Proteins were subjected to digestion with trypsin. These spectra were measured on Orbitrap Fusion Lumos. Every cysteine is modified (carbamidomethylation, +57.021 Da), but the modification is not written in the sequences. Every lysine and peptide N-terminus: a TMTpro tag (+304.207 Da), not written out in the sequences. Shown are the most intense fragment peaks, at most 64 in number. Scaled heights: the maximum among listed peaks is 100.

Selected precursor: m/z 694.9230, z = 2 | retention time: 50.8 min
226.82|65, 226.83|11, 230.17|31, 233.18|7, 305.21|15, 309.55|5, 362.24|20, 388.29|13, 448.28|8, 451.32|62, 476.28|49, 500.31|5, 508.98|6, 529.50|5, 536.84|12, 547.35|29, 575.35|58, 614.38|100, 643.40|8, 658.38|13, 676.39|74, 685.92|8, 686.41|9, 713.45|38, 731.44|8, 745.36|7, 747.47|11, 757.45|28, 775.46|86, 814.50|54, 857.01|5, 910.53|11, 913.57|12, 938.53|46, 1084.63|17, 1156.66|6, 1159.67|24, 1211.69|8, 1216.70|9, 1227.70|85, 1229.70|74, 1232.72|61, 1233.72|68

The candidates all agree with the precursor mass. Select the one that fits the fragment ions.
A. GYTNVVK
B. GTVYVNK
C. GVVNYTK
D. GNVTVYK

D, peptide GNVTVYK. Matched b and y ions: 3 for A, 3 for B, 3 for C and 11 for D.

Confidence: 99%
Assigned peaks: 305.21 (tag ion); 362.24 (b1); 448.28 (a2); 451.32 (y1); 476.28 (b2); 547.35 (a3); 575.35 (b3); 614.38 (y2); 658.38 (b4-18); 676.39 (b4); 685.92 (precursor-18^2); 686.41 (precursor-17^2); 713.45 (y3); 747.47 (a5); 757.45 (b5-18); 775.46 (b5); 814.50 (y4); 910.53 (a6); 913.57 (y5); 938.53 (b6)